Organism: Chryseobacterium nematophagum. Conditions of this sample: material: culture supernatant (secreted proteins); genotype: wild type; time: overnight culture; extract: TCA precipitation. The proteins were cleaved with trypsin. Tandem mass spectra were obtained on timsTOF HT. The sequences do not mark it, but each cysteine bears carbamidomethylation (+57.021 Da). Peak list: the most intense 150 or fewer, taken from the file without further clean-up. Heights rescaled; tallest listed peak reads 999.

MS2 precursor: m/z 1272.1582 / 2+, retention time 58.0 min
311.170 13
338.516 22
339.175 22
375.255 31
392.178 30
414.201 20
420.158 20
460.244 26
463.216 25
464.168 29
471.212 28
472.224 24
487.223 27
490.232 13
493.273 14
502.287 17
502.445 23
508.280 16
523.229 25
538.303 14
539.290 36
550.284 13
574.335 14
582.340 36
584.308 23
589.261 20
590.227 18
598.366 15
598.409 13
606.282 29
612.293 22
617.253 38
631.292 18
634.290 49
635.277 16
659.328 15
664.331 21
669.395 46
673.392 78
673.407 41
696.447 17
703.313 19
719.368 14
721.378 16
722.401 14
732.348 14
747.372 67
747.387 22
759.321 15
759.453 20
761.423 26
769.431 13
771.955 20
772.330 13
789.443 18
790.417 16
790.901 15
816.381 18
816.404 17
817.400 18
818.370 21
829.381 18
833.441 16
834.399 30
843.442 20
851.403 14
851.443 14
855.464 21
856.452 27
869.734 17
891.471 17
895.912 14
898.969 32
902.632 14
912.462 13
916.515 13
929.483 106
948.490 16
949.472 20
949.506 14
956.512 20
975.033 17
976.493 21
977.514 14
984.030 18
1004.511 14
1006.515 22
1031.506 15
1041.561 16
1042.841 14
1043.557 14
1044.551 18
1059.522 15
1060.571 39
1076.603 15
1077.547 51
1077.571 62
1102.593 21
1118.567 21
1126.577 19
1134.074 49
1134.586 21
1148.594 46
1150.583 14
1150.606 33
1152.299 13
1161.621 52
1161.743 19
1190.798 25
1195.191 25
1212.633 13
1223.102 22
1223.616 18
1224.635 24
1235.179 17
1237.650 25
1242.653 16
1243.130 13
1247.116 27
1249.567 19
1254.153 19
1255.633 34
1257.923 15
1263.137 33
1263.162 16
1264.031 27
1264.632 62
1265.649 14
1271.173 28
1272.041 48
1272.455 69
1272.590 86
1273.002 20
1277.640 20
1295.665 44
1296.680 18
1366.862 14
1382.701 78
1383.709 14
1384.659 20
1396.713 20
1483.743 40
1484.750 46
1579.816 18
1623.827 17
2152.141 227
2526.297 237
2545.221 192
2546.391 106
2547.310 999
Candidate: IYDANGLSLLTSFATSTDVAEAKR - near certain
PTMs: none
Monoisotopic mass: 2542.2915 Da
Precursor mass error: +4.1 ppm
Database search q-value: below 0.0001
Precursor neutral mass: 2542.302 Da
Fragment annotation: 574.34 = y5 | 673.39 = y6 | 976.49 = y9 | 1077.55 = y10 | 1148.59 = y11 | 1295.67 = y12 | 1382.70 = y13 | 1483.74 = y14 | 855.46 = y16 2+ | 898.97 = y17 2+ | 984.03 = y19 2+ | 2152.14 = y21 | 1134.07 = y22 2+ | 392.18 = b3 | 463.22 = b4 | 634.29 = b6 | 747.37 = b7 | 834.40 = b8 | 1060.57 = b10 | 1161.62 = b11 | 1277.64 = y12-H2O | 1579.82 = y15-NH3 | 790.42 = y15-NH3 2+ | 975.03 = y19-H2O 2+ | 617.25 = b6-NH3 | 816.38 = b8-H2O | 929.48 = b9-H2O | 1043.56 = b10-NH3 | 1263.14 = parent-H2O 2+ | 1296.68 = y12 isotope | 1383.71 = y13 isotope | 1484.75 = y14 isotope